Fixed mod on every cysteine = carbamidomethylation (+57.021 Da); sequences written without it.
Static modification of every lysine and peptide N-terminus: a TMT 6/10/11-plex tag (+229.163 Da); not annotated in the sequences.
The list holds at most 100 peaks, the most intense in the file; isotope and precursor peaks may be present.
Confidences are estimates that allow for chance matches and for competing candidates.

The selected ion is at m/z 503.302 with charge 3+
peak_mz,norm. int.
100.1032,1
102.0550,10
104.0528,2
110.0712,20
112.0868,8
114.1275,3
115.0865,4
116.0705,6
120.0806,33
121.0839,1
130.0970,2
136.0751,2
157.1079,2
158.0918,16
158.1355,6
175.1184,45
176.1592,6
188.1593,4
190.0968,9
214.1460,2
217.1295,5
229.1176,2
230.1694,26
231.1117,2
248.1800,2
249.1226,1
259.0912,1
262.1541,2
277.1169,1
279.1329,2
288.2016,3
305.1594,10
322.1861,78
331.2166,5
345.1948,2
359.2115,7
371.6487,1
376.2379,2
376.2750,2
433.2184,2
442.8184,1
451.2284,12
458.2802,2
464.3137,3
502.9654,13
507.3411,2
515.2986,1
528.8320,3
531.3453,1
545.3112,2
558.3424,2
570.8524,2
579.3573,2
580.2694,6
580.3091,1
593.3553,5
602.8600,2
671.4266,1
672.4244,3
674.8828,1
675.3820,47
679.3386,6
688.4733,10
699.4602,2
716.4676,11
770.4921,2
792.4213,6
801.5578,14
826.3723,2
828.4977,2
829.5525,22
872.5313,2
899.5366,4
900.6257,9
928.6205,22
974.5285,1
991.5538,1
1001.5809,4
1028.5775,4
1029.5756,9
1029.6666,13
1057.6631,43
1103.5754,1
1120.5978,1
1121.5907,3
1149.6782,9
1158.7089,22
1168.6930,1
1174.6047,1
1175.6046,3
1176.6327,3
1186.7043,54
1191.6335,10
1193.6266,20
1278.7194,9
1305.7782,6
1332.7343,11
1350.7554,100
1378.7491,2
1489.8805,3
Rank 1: EKLVEEFR (secure)
PTMs: only the fixed ones | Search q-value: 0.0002 | Organism: Nematostella vectensis | Measured neutral mass: 1506.884 Da
Annotation: 322.1861 y2+; 1186.7043 b6+; 175.1184 y1+; 1057.6631 b5+; 120.0806 immonium F; 230.1694 intact tag; 928.6205 b4+; 829.5525 b3+; 1158.7089 a6+; 158.0918 y1-NH3+; 801.5578 a3+; 1029.6666 a5+; 451.2284 y3+; 716.4676 b2+; 305.1594 y2-NH3+; 102.0550 immonium E; 688.4733 a2+; 900.6257 a4+; 1149.6782 y7+; 112.0868 immonium R-NH3; 359.2115 b1+; 792.4213 y6+; 580.2694 y4+; 679.3386 y5+; 331.2166 a1+; 157.1079 y1-H2O+; 699.4602 int(KLVE); 229.1176 int(VE); 433.2184 y3-H2O+; 259.0912 int(EE); 277.1169 int(EF); 121.0839 immonium F isotope; 1168.6930 b6-H2O+; 249.1226 int(EF-CO)

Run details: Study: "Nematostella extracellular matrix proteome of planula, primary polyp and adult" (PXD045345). Sample organism: Nematostella vectensis. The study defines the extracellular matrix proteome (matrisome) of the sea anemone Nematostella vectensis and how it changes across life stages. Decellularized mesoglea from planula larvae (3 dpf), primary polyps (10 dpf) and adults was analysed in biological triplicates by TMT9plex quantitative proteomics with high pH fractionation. Sample details: material: decellularized mesoglea (extracellular matrix). Protease: trypsin. Spectrometer: Q Exactive.